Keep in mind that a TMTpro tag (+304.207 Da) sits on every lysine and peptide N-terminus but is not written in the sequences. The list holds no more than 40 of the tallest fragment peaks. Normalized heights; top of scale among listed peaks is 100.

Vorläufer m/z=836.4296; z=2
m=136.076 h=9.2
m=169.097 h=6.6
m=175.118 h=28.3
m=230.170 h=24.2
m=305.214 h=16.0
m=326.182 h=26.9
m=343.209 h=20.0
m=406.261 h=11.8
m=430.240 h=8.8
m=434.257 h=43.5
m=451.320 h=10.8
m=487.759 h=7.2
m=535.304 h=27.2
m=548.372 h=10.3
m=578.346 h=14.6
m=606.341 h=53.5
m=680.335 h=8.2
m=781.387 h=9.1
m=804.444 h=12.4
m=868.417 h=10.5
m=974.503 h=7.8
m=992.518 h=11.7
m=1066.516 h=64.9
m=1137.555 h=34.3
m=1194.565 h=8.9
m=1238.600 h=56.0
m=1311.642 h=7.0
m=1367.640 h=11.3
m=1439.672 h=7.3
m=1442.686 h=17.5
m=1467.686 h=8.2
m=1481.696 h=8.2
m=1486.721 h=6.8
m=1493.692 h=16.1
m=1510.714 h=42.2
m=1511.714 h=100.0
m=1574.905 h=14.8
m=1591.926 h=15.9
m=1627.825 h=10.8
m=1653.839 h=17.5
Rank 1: ETAPTSTYSSPAR
Probability correct: 99%
Could also be: none
Modifications: only the fixed ones
Elemental formula: C65[13C]7H115N17[15N]2O26
Share of listed intensity explained: 59%
Cleavages seen: 9 of 12
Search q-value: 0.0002
Source protein: Heat shock 70 kDa protein 12A (Hspa12a, Q8K0U4)
Location: 15-27
Taxon: Mus musculus
Stretches of unproven order: P4-T5, Y8-S9, P11-A12
Ion assignments: [(175.118, "y1"), (343.209, "y3"), (430.240, "y4"), (680.335, "y6"), (781.387, "y7"), (868.417, "y8"), (1066.516, "y10"), (1137.555, "y11"), (1238.600, "y12"), (434.257, "b1"), (535.304, "b2"), (606.341, "b3"), (804.444, "b5"), (992.518, "b7"), (326.182, "y3-NH3"), (974.503, "b7-H2O"), (1311.642, "b10-H2O"), (406.261, "a1"), (578.346, "a3"), (169.097, "internal AP"), (136.076, "imm. Y"), (305.214, "cleaved tag")]

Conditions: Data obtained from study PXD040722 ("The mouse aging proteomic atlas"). This sample is of Mus musculus origin. Proteomic atlas of aging across eight mouse tissues (aorta, brain, heart, kidney, liver, lung, gastrocnemius muscle, abdominal skin) from male mice aged 6, 15, 24 and 30 months, with 4 biological replicates per age. Whole-tissue lysates and, for five tissues, a low-soluble protein-enriched fraction were analysed with TMT16plex labelling, so each multiplexed run combines all ages. Sample conditions: strain: C57BL/6J; genotype: wild type; mixed in run: ages 6, 15, 24 and 30 months. Proteins were subjected to digestion with trypsin. Spectra from Orbitrap Fusion Lumos.